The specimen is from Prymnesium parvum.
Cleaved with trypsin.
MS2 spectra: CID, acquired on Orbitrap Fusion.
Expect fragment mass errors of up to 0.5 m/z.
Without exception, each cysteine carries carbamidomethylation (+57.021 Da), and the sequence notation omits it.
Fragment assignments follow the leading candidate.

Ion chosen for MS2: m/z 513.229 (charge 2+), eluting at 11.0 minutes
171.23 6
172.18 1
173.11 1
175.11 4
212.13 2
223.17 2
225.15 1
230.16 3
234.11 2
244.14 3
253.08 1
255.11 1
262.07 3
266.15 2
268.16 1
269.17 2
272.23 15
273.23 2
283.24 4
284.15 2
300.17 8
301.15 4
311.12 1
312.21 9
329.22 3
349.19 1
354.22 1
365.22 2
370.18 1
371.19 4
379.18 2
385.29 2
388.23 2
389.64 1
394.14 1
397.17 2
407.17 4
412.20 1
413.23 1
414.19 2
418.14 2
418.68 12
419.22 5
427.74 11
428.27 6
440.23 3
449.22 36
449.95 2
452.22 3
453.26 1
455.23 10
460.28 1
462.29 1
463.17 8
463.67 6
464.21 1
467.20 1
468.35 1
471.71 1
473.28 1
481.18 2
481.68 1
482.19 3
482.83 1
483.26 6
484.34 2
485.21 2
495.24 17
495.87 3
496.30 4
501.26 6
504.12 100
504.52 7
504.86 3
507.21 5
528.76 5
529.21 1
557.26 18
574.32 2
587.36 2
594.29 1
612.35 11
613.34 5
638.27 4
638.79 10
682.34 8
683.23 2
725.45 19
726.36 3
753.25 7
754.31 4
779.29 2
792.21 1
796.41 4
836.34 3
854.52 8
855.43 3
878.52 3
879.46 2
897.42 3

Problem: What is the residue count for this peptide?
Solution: Residue count: 11.

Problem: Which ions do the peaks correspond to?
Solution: 230.16 (b3+); 283.24 (b4-H2O+); 449.22 (y9++); 452.22 (y4+); 453.26 (y4+ M+1); 485.21 (b6-H2O+); 504.12 (p-H2O++); 574.32 (b7+); 638.27 (y6+); 725.45 (y7+); 726.36 (y7+ M+1); 796.41 (y8+); 897.42 (y9+)

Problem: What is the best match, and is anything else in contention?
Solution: GATASDASMSK (almost certain, 99%)

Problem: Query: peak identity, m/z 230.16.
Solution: The annotation at m/z 230.16 is b3+, which stands for the first 3 residues (GAT), charge 1+.

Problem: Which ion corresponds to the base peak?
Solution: mz=504.12; ion=p-H2O++; description=the whole peptide after loss of water

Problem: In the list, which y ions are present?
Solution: y4, y6, y7, y8 and y9.